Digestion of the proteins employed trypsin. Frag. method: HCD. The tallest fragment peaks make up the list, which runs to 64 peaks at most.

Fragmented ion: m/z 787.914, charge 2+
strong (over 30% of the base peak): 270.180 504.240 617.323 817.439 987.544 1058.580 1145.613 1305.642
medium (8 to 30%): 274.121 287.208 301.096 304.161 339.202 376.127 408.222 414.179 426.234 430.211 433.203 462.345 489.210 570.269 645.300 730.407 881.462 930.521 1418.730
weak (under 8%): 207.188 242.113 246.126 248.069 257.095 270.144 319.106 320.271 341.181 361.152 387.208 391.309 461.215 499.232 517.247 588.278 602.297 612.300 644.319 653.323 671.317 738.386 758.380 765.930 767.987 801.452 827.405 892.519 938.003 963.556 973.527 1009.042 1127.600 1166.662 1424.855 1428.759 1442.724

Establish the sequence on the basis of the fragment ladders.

Precursor m/z 787.914 at 2+ works out to 1573.813 Da neutral mass.

y ladder, read from the C-terminal end, beginning with water plus a proton (19.018):
y2 304.161: +285.143 = a mass that would fit E + R, or V + W
y3 433.203: +129.042 = E
y4 504.240: +71.037 = A
y5 617.323: +113.083 = L/I
y6 730.407: +113.084 = L/I
y7 817.439: +87.032 = S
y8 930.521: +113.082 = L/I
y9 987.544: +57.023 = G
y10 1058.580: +71.036 = A
y11 1145.613: +87.033 = S
y12 1305.642: +160.029 = C(+57.02)
y13 1418.730: +113.088 = L/I
How far from the last y ion to MH+? 156.09 = a mass that would fit R, or G + V

b series (read from the N-terminus; start 1.007, a proton):
b2 270.180: +269.173 = a mass that would fit L/I + R
b3 430.211: +160.031 = C(+57.02)
b4 517.247: +87.036 = S
b5 588.278: +71.031 = A
b6 645.300: +57.022 = G
b7 758.380: +113.080 = L/I

That gives [gap 156.09]LC[Carbamidomethyl]SAGLSLLAE[gap 285.143]; these steps do not settle the rest. Leu and Ile weigh the same, so both are written L.

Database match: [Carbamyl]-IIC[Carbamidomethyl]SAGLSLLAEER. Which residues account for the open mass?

156.09 Da is [Carbamyl]-I, whose residues add up to 156.090.
285.143 Da is ER, whose residues add up to 285.144.
The peptide's calculated mass is 1573.813 Da.

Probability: 99%
Assignments:
246.13: internal-IC[Carbamidomethyl]-CO
248.07: internal-C[Carbamidomethyl]S
270.18: b2
274.12: internal-IC[Carbamidomethyl]
301.10: internal-C[Carbamidomethyl]SA-H2O
304.16: y2
319.11: internal-C[Carbamidomethyl]SA
361.15: internal-IC[Carbamidomethyl]S
376.13: internal-C[Carbamidomethyl]SAG
430.21: b3
433.20: y3
499.23: b4-H2O
504.24: y4
517.25: b4
570.27: b5-H2O
588.28: b5
617.32: y5
644.32: y12-H2O²⁺
645.30: b6
653.32: y12²⁺
730.41: y6
758.38: b7
817.44: y7
827.41: b8-H2O
930.52: y8
987.54: y9
1058.58: y10
1127.60: y11-H2O
1145.61: y11
1305.64: y12
1418.73: y13